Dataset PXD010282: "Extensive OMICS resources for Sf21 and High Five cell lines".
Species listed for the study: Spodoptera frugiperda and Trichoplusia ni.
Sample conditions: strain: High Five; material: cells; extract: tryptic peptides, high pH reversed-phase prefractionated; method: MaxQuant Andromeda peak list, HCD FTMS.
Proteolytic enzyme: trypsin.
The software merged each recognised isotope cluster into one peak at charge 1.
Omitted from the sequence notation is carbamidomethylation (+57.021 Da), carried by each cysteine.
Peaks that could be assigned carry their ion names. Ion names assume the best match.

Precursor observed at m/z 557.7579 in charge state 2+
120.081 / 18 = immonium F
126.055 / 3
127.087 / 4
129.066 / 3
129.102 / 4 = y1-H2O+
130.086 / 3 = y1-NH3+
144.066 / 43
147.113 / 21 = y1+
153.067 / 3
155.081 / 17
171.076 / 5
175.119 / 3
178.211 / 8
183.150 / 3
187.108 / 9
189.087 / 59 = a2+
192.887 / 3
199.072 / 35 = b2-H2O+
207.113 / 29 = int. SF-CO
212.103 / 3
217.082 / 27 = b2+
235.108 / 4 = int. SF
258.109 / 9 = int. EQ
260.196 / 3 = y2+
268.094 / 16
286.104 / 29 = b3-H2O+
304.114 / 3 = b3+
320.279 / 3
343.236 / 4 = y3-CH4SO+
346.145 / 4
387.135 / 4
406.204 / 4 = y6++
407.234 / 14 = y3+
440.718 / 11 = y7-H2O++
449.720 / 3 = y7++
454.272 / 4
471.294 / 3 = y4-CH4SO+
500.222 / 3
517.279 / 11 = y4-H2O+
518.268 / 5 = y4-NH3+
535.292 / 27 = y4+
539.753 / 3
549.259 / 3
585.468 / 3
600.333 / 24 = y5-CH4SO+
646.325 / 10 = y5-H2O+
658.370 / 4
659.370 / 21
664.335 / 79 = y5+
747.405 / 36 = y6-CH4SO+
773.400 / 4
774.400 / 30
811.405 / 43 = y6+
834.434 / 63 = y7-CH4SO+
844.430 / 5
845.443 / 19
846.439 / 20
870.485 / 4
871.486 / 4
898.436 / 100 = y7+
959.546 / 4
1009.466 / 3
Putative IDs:
- DTSFEQM(+15.99)IK - 0.99
Modified residues: oxidation on M7
Share of listed intensity explained: 72%
Backbone bonds with an ion: 7 of 8
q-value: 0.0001
Protein's organism: Trichoplusia ni
Observed mass: 1113.501 Da
Order not shown by the fragments: D1-T2